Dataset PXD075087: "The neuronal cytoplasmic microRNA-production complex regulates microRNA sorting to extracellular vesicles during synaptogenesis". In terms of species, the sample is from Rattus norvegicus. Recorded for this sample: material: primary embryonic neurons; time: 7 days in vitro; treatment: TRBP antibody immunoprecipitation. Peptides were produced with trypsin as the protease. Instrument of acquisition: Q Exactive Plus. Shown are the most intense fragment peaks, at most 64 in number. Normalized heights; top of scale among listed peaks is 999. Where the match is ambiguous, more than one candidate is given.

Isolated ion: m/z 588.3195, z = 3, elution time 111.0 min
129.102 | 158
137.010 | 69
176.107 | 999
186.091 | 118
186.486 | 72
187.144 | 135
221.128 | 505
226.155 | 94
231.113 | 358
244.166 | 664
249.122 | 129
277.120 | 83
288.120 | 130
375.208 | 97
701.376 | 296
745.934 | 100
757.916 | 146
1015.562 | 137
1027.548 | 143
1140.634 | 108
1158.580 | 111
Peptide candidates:
1. FTISEAVLERLEMPK 0.90
Modified residues: none; Theoretical neutral mass: 1761.9335 Da; Error: +1.8 ppm; Share of listed intensity explained: 58%; Bond coverage: 5 of 14; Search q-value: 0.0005; Source protein: LIM and calponin homology domains 1 (Limch1, A0A8I5XVC5); Residues: 900-914; Neutral mass: 1761.937 Da; Stretches of unproven order: F1-T2, S4-V7, L8-E12, P14-K15
Assignments:
244.166: y2
221.128: a2
231.113: b2-H2O
701.376: y12²⁺
129.102: y1-H2O
757.916: y13²⁺
1015.562: y8
288.120: int(SEA)
249.122: b2
375.208: y3
226.155: y2-H2O